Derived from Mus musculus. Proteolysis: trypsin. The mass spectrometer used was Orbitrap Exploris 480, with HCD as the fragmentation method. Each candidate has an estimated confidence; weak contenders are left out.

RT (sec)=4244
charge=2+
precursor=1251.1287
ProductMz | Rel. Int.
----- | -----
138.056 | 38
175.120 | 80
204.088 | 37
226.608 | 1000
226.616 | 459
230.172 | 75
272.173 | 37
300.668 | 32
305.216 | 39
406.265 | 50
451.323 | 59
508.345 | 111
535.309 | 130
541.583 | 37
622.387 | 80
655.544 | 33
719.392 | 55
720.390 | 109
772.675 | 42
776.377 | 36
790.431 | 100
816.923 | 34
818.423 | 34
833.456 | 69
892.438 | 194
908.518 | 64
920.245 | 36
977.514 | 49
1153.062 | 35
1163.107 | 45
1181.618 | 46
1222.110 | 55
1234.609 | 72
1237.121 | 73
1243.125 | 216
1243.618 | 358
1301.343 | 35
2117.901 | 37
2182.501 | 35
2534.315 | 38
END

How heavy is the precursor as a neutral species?
2500.243 Da = 2 × (m/z − 1.00728).

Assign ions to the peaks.
  451.32 y1 +K(tmtpro)
  508.35 y2 +G
  622.39 y3 +N
  908.52 y6 +TNA
  1181.62 y9 +TGD
  406.27 b1 +(tmtpro)-T
  535.31 b2 +E
  719.39 b4 +PS
  790.43 b5 +A
  305.22 tag ion

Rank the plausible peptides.
#1 (tmtpro)-TEPSAWTQDTGDTNANGK(tmtpro), 0.99

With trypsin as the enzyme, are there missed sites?
No.

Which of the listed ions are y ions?
y1, y2, y3, y6 and y9.

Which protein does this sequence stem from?
Protein LYRIC (Mtdh, Q80WJ7), residues 314 to 331.